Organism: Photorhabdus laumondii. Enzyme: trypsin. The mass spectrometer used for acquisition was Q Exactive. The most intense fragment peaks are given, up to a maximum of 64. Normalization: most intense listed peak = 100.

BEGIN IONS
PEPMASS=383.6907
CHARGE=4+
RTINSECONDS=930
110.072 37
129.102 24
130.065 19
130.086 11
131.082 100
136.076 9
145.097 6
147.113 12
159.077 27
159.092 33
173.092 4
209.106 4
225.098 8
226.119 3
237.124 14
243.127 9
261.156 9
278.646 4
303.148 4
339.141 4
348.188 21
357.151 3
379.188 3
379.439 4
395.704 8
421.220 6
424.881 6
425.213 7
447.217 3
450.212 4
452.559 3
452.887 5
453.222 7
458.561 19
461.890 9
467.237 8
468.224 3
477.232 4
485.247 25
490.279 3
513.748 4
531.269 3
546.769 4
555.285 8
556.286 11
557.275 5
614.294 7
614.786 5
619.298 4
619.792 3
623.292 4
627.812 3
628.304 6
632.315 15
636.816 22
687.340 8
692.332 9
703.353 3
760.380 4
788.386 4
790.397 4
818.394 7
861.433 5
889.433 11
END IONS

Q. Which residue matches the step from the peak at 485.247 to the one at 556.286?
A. The step is 71.039; alanine (A) has residue mass 71.037 and matches it.

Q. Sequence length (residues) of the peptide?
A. Its length is 13 residues.

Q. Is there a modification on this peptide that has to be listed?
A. Modifications to report: none.

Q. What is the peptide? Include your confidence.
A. SATYRPNWAHSNK [0.99]

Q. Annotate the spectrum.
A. Imm-H = 110.072; y1-H2O = 129.102; y1-NH3 = 130.086; y2++ = 131.082; Imm-Y = 136.076; int. AT-CO = 145.097; y1 = 147.113; b2 = 159.077; Imm-W = 159.092; int. AT = 173.092; int. AH = 209.106; int. HS = 225.098; y4++ = 243.127; y2 = 261.156; y5++ = 278.646; int. HSN = 339.141; y3 = 348.188; parent-H2O++++ = 379.188; parent-H2O++++ iso1 = 379.439; int. TYR = 421.220; y10+++ = 424.881; y10+++ iso1 = 425.213; y11+++ = 458.561; y4-H2O = 467.237; y4-NH3 = 468.224; y8++ = 477.232; y4 = 485.247; int. YRPN = 531.269; y9-NH3++ = 546.769; y9++ = 555.285; y5 = 556.286; y10-H2O++ = 627.812; y10-NH3++ = 628.304; y10++ = 636.816; y11++ = 687.340

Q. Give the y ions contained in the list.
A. y1, y2, y3, y4, y5, y8, y9, y10 and y11.

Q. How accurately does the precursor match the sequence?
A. Against the calculated m/z of 383.6905, the error is +0.6 ppm.

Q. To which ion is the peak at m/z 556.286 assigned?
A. m/z 556.286 corresponds to y5, i.e. the last 5 residues (AHSNK), charge 1+.

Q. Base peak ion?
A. The peak at m/z 131.082 is assigned to y2++, which represents the last 2 residues (NK), charge 2+.